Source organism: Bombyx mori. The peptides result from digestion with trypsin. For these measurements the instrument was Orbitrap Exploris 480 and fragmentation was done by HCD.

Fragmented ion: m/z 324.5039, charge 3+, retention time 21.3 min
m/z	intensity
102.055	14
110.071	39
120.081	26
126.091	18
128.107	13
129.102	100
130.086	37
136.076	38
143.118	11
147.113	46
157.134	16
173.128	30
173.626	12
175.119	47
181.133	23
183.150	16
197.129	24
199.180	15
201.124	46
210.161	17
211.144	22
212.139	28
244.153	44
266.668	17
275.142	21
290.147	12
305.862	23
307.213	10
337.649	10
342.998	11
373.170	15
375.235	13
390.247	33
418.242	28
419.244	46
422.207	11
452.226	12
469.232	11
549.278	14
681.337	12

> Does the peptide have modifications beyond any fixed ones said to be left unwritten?
The answer is yes: oxidation on M6.

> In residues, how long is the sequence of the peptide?
It has 8 residues.

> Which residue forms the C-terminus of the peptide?
K, that is, lysine.

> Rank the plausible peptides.
LLADHM[Oxidation]QK (0.99)

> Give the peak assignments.
110.07,immonium H
129.10,y1-H2O
130.09,y1-NH3
147.11,y1
199.18,a2
337.65,y5 2+
373.17,y6 2+
422.21,y3

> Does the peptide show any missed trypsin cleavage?
No site was missed.

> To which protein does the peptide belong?
Dolichyl-diphosphooligosaccharide--protein glycosyltransferase subunit 2 (A0A8R2AKK8), residues 398 to 405.

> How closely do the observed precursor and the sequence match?
The calculated value is m/z 324.5041, and the resulting error is -0.8 ppm.

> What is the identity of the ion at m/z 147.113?
m/z 147.113 = y1; the last residue (K), charge 1+.